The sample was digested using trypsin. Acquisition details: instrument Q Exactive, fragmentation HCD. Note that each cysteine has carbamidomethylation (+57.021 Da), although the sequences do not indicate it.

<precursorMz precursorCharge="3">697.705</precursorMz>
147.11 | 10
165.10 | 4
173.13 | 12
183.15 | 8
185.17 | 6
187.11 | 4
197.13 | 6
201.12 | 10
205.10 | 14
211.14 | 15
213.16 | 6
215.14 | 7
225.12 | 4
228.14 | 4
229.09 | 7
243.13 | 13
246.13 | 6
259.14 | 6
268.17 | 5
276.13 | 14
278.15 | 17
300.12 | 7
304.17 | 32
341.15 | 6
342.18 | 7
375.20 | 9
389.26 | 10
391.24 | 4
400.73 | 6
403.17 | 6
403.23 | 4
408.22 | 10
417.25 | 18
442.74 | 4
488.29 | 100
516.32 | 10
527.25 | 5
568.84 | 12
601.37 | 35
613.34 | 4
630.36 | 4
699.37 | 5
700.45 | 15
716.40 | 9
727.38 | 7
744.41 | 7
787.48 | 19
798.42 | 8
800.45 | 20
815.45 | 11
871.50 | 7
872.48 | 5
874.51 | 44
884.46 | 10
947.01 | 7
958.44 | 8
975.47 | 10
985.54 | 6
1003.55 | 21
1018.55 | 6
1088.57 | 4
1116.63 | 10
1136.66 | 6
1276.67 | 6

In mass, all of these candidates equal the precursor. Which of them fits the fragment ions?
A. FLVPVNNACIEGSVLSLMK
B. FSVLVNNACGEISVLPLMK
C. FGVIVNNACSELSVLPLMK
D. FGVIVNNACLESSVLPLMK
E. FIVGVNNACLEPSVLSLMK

(D)

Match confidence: near certain
Identified fragments:
147.11  y1
183.15  internal-LP-CO
185.17  internal-VI-CO
187.11  internal-SV
205.10  b2
211.14  internal-LP
213.16  internal-VI
215.14  internal-LE-CO
225.12  internal-LE-H2O
229.09  internal-NN
243.13  internal-LE
278.15  y2
304.17  b3
342.18  internal-PLM
389.26  a4
391.24  y3
403.17  internal-CLE
417.25  b4
488.29  y4
516.32  b5
601.37  y5
613.34  b6-NH3
630.36  b6
700.45  y6
727.38  b7-NH3
744.41  b7
787.48  y7
798.42  b8-NH3
815.45  b8
874.51  y8
958.44  b9-NH3
975.47  b9
985.54  y9-H2O
1003.55  y9
1088.57  b10
1116.63  y10
1276.67  y11